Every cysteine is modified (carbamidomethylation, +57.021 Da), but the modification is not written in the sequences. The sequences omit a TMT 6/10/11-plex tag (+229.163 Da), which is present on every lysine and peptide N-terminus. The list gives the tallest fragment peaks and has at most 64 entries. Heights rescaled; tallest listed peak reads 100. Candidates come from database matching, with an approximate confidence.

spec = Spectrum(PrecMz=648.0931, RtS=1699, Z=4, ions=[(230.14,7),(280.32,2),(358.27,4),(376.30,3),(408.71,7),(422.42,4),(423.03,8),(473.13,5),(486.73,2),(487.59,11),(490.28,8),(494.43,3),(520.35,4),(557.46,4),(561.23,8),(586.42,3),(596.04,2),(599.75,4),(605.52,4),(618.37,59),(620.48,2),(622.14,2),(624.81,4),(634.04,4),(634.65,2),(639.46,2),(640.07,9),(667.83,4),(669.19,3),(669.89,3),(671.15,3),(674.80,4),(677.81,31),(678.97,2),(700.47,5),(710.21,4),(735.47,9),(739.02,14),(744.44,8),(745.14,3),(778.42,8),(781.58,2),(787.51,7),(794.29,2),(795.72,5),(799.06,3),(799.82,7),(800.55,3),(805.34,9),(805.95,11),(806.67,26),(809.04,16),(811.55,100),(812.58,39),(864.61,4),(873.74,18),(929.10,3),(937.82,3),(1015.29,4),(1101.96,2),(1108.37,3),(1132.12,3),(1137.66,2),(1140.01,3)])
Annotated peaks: nothing assigned
Rank 1: none found
Observed mass: 2588.343 Da

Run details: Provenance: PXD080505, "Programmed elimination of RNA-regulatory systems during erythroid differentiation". Organisms in this study: Homo sapiens and Mus musculus. The study asks how the CTLH (GID) ubiquitin ligase complex, directed by YPEL5, eliminates RNA-regulatory proteins during late erythropoiesis. These runs are the 12 basic reversed-phase fractions of one TMT-multiplexed proteomics experiment on sorted blood reticulocytes, apparently comparing mice deficient in UBE2H or MAEA (CTLH pathway components) with controls. Protein cleavage by trypsin. These are CID spectra. The fragment scans are low resolution (about ±0.5 m/z).